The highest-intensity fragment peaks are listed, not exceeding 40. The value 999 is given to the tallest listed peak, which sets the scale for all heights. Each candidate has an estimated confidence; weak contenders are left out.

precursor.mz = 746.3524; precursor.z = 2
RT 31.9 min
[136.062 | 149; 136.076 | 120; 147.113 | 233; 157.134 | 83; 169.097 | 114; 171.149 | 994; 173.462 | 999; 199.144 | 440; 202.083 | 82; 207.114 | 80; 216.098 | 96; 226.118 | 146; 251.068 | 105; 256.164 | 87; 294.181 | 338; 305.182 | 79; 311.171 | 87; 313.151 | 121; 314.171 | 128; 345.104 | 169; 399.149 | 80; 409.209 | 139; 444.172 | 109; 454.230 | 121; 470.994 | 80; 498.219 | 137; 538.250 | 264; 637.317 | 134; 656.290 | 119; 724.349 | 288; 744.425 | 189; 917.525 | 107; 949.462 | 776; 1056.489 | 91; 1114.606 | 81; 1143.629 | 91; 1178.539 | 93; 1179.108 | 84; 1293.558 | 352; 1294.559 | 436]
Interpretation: VVDDNPQSVEDFK, very high
Modified residues: none
Formula: C64H98N16O25
Cleavages seen: 9 of 12
Observed mass: 1490.690 Da
Annotation:
147.113,y1+
171.149,a2+
199.144,b2+
216.098,QS internal
226.118,PQ internal
294.181,y2+
313.151,PQS internal
314.171,b3+
345.104,DDN internal
409.209,y3+
444.172,VDDN internal
538.250,y4+
637.317,y5+
656.290,PQSVED internal
724.349,y6+
949.462,y8+
1178.539,y10+
1293.558,y11+
1294.559,y11+ M+1

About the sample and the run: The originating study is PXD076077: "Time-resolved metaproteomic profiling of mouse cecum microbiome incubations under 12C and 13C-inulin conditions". Protease used: trypsin. MS instrument: Orbitrap Fusion | fragmentation: HCD.